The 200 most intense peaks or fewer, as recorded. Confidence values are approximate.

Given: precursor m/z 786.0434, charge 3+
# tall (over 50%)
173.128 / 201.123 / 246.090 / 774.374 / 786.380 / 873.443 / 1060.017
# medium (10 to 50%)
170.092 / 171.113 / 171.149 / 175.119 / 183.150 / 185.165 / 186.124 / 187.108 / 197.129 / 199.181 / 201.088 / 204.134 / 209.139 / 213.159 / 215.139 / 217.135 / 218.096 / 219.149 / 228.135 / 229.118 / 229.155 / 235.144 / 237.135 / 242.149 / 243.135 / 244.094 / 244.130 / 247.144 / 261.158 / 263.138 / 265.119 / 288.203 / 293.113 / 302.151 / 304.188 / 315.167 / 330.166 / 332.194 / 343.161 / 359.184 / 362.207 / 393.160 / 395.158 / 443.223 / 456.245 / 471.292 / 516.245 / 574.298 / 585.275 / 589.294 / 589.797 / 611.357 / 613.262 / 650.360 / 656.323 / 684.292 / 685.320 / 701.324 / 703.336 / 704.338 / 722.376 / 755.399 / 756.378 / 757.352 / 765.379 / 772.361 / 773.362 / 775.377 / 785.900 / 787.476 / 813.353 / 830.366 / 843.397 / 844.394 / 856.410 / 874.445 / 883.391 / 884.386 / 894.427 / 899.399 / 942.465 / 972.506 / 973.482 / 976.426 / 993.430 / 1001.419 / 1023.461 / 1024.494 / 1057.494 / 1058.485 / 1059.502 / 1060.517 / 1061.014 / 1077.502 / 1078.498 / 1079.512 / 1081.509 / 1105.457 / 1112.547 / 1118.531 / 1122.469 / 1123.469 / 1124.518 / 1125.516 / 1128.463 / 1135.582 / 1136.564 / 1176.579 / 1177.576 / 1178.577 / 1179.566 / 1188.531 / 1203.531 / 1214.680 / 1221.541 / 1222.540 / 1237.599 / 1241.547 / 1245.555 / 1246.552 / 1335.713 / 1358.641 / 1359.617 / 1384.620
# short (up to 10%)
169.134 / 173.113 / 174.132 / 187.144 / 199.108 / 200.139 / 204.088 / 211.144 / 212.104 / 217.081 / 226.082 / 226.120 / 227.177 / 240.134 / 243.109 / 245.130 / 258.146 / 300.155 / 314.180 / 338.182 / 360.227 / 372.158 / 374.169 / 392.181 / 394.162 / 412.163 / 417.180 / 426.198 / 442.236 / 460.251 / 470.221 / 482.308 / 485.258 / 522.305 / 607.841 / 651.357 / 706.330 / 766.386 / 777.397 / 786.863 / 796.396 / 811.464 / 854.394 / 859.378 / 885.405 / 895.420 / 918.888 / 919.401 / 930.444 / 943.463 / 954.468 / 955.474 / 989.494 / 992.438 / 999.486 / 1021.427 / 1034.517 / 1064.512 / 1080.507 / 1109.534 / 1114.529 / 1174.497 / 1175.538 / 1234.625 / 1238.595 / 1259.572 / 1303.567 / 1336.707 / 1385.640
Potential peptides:
1. SLEWNAEYEVYVVAENQQGK	secure
Precursor mass error: +2.7 ppm
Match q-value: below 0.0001
Precursor neutral mass: 2355.108 Da
Identified fragments: 204.13 is y2 +GK, 332.19 is y3 +Q, 460.25 is y4 +Q, 574.30 is y5 +N, 703.34 is y6 +E, 774.37 is y7 +A, 873.44 is y8 +V, 972.51 is y9 +V, 1135.58 is y10 +Y, 201.12 is b2 +SL, 330.17 is b3 +E, 516.25 is b4 +W, 701.32 is b6 +NA, 830.37 is b7 +E, 993.43 is b8 +Y, 1122.47 is b9 +E, 1221.54 is b10 +V, 186.12 is y2-H2O, 187.11 is y2-NH3, 314.18 is y3-H2O, 315.17 is y3-NH3, 443.22 is y4-NH3, 685.32 is y6-H2O, 757.35 is y7-NH3, 856.41 is y8-NH3, 613.26 is b5-NH3, 684.29 is b6-NH3, 1105.46 is b9-NH3, 1203.53 is b10-H2O, 173.13 is a2, 300.16 is int VAE, 362.21 is int VYV, 374.17 is int YEV-H2O, 392.18 is int YEV, 174.13 is a2 M+1, 704.34 is y6 M+1, 775.38 is y7 M+1, 874.45 is y8 M+1, 1123.47 is b9 M+1, 1222.54 is b10 M+1

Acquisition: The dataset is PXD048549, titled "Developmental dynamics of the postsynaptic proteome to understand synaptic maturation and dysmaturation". Organisms in this study: Callithrix jacchus and Mus musculus. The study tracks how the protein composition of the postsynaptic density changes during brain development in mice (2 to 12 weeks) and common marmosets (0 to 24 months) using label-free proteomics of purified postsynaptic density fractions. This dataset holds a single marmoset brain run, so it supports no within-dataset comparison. Recorded for this sample: health: normal; time: adult; extract: postsynaptic density fraction. The peptides come from proteins digested with trypsin. Data were collected with HCD fragmentation on Q Exactive HF-X.